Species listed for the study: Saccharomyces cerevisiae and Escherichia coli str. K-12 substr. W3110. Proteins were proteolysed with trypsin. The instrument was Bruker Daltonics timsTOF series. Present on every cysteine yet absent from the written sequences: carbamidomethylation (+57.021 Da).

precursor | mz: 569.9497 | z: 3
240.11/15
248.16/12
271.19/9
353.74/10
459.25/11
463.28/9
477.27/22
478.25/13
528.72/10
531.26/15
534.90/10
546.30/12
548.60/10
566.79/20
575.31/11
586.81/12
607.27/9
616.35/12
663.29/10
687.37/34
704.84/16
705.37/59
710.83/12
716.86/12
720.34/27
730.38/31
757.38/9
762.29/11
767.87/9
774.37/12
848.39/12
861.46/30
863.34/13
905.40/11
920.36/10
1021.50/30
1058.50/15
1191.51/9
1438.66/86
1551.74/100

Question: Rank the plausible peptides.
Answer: GVICEKCGVEVTQTK
Estimated confidence: secure

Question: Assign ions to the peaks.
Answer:
248.16: y2
459.25: y4-H2O
477.27: y4
566.79: y10-NH3++
575.31: y10++
687.37: y6-H2O
705.37: y6
710.83: y12-H2O++
767.87: y13-NH3++
861.46: y8
1021.50: y9
1438.66: y12
1551.74: y13